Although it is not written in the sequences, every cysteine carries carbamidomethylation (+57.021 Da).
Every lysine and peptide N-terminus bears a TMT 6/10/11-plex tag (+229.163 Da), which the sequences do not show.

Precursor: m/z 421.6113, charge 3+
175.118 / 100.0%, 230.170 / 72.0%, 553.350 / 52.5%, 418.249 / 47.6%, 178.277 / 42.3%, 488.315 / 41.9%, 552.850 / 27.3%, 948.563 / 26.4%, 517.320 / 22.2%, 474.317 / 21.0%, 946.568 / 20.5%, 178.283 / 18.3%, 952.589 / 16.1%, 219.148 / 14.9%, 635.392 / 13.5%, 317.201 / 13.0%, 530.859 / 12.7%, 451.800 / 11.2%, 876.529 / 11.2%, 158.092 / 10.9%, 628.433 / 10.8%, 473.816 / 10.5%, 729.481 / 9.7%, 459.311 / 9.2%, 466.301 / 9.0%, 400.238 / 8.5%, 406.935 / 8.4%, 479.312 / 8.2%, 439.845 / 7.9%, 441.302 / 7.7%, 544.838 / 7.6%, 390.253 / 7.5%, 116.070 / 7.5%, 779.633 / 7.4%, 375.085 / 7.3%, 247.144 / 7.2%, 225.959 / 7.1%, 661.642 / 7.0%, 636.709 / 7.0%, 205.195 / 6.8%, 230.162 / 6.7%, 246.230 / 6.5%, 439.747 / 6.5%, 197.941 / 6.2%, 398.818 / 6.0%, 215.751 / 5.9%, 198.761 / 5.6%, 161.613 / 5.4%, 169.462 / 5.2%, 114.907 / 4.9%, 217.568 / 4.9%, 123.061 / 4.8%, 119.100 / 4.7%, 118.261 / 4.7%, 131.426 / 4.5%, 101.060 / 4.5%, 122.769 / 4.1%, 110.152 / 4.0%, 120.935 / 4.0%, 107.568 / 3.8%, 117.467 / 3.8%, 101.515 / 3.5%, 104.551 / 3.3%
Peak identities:
| m/z | ion |
|---|---|
| 175.118 | y1 +R |
| 473.816 | y6(2+) |
| 317.201 | b1 +S |
| 418.249 | b2 +T |
| 517.320 | b3 +V |
| 488.315 | b5(2+) +TK |
| 158.092 | y1-NH3 |
| 628.433 | y3-NH3 |
| 729.481 | y4-NH3 |
| 400.238 | b2-H2O |
| 479.312 | b5-H2O(2+) |
| 390.253 | a2 |
| 230.170 | tag ion |
Assignment: STVTKLR (confidence 95%)
Modified residues: only the fixed ones
Molecular formula: C50[13C]8H105N13[15N]2O15
Calculated mass: 1261.8124 Da
Error: -0.2 ppm
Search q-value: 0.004
Measured neutral mass: 1261.812 Da
Termini: one end was not made by the enzyme

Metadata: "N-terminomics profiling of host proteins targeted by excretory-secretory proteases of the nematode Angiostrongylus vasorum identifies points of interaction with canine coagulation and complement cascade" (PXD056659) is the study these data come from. Species in the dataset: Canis lupus familiaris and Angiostrongylus vasorum. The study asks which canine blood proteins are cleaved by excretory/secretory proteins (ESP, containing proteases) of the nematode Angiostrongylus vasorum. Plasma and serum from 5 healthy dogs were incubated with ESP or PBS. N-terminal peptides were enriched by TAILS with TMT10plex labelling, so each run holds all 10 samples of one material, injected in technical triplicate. Enzyme: trypsin. Spectra were recorded on Orbitrap Fusion Lumos using HCD fragmentation.